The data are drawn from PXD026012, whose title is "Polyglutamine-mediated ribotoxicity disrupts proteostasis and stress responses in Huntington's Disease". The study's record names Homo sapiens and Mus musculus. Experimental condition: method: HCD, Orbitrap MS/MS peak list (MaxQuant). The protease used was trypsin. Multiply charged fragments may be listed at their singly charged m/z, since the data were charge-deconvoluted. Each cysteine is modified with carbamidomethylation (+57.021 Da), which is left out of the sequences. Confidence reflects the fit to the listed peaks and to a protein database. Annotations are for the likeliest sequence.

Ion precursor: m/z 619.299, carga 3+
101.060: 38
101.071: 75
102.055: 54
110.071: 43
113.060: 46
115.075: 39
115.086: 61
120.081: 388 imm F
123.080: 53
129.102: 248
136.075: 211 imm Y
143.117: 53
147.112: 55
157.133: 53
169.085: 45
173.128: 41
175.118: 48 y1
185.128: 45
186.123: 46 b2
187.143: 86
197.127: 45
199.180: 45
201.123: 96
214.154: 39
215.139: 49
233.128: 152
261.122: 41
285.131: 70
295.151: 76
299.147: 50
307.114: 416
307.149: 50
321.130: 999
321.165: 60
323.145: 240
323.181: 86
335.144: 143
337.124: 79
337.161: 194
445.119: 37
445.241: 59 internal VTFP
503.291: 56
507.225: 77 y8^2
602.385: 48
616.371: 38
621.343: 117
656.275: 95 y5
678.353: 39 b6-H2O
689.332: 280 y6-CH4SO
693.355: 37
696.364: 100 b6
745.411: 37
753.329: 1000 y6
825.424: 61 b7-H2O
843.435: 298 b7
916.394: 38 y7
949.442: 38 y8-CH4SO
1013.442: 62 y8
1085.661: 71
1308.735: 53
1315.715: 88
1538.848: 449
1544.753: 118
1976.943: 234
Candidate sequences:
* GKYFVTFPYPYM(+15.99)NGR [0.99]
Modified residues: oxidation on M12
Explained intensity: 35%